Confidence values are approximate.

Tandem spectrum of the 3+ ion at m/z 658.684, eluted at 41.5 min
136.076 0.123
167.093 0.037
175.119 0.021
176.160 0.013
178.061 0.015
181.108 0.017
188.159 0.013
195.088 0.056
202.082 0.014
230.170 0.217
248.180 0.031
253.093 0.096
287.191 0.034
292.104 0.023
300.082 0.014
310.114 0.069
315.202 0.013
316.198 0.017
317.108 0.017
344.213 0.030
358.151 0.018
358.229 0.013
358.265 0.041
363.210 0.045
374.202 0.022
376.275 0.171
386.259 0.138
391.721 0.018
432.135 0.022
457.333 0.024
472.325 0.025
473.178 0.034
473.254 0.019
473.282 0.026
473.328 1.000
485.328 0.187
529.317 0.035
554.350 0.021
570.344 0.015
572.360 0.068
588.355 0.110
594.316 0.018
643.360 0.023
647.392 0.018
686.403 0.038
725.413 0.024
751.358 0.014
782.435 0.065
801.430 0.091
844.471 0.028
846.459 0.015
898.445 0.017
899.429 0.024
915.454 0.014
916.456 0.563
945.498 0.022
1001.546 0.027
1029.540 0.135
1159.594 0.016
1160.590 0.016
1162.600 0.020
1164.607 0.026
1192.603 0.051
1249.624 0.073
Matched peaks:
y1 +K[+229.1629]	376.275
y2 +P	473.328
y3 +D	588.355
y4 +H	725.413
y4++	363.210
y5 +G	782.435
y5++	391.721
y6 +Y	945.498
y6++	473.254
b1 +[+229.1629]-G	287.191
b2 +V	386.259
b3 +V	485.328
b4 +S	572.360
b5 +N	686.403
b6 +D	801.430
b7 +D	916.456
b8 +L	1029.540
b9 +Y	1192.603
b10 +G	1249.624
b12++ +HD	751.358
y3-H2O	570.344
b4-H2O	554.350
b7-H2O	898.445
b7-NH3	899.429
a2	358.265
a3	457.333
a8	1001.546
a9	1164.607
internal GH-CO	167.093
internal GH	195.088
internal SN	202.082
internal HD	253.093
internal GHD	310.114
internal SND	317.108
internal YGH	358.151
internal SNDD	432.135
internal YGHD	473.178
immonium Y	136.076
intact tag	230.170
Peptide: [+229.1629]-GVVSNDDLYGHDPK[+229.1629], 0.99
Calculated mass: 1973.0260 Da
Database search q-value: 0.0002
Protein: VPS35 endosomal protein sorting factor-like (CG8202, Q9VHM2)

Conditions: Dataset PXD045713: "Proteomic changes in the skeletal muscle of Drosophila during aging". The sample is from Drosophila melanogaster. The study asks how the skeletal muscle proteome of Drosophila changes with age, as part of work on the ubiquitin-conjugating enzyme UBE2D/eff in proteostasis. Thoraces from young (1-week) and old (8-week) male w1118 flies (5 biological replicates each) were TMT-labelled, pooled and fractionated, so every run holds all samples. Proteolysis: trypsin. These are HCD spectra acquired on Orbitrap Fusion.